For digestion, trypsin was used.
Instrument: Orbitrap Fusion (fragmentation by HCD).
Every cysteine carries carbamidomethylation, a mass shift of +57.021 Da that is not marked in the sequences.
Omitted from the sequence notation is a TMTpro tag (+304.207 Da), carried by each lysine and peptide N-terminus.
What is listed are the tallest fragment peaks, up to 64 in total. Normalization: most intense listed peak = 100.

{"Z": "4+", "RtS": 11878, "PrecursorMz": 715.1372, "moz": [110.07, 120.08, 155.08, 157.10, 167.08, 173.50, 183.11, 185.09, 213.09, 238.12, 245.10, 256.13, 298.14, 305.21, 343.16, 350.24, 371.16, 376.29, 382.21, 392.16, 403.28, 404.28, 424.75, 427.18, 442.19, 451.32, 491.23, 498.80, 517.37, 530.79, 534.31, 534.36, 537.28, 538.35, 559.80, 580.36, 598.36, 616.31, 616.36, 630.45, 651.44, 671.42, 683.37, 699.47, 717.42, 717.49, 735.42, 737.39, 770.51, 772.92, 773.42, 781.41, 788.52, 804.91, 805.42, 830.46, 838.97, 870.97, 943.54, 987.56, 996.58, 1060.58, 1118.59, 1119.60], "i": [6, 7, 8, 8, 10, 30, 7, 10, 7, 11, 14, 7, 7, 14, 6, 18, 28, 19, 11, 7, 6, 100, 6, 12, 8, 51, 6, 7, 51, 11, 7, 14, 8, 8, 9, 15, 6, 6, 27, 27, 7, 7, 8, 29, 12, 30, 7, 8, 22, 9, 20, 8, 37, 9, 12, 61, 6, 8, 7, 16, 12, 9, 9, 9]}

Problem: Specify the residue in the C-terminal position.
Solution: Lysine, written K.

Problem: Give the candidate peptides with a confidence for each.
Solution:
1) VPDVDISSPGINVEAPDIHM[+15.9949]K - 99%

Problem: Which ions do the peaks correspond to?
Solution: 110.07 imm H, 298.14 int EAP, 305.21 cleaved tag, 343.16 int NVE, 376.29 a1+, 382.21 int PGIN, 404.28 b1+, 424.75 y4++, 427.18 int PDVD, 451.32 y1+, 498.80 y6-CH4SO++, 530.79 y6++, 534.36 y2-CH4SO+, 598.36 y2+, 616.36 b3+, 671.42 y3-CH4SO+, 735.42 y3+, 737.39 y10++, 830.46 b5+, 838.97 y13-CH4SO++, 870.97 y13++, 943.54 b6+, 996.58 y6-CH4SO+, 1060.58 y6+

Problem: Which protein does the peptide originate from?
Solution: AHNAK nucleoprotein (Ahnak, E9Q616), residues 4899 to 4919.